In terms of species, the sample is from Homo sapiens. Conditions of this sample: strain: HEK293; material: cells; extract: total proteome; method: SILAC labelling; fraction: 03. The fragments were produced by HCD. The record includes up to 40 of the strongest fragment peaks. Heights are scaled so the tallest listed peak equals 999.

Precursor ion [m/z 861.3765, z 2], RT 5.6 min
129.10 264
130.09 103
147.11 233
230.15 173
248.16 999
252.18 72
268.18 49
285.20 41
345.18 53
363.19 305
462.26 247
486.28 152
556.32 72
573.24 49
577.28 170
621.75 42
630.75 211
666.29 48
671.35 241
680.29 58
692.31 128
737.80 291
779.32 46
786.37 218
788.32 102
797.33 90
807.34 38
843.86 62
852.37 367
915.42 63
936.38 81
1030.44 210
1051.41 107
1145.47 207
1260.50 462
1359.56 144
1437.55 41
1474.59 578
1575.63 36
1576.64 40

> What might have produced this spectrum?
KRAAEDDEDDDVDTK [99%]

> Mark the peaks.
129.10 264 y1-H2O
130.09 103 y1-NH3
147.11 233 y1
230.15 173 y2-H2O
248.16 999 y2
252.18 72 unassigned
268.18 49 b2-NH3
285.20 41 b2
345.18 53 y3-H2O
363.19 305 y3
462.26 247 y4
486.28 152 unassigned
556.32 72 b5
573.24 49 b10++
577.28 170 y5
621.75 42 b11-H2O++
630.75 211 b11++
666.29 48 unassigned
671.35 241 b6
680.29 58 b12++
692.31 128 y6
737.80 291 b13++
779.32 46 b14-H2O++
786.37 218 b7
788.32 102 b14++
797.33 90 y14++
807.34 38 y7
843.86 62 unassigned
852.37 367 parent-H2O++
915.42 63 b8
936.38 81 y8
1030.44 210 b9
1051.41 107 y9
1145.47 207 b10
1260.50 462 b11
1359.56 144 b12
1437.55 41 y13
1474.59 578 b13
1575.63 36 b14
1576.64 40 y14-NH3

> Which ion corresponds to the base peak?
Ion: y2. m/z: 248.16. Corresponds to the last 2 residues (TK), charge 1+.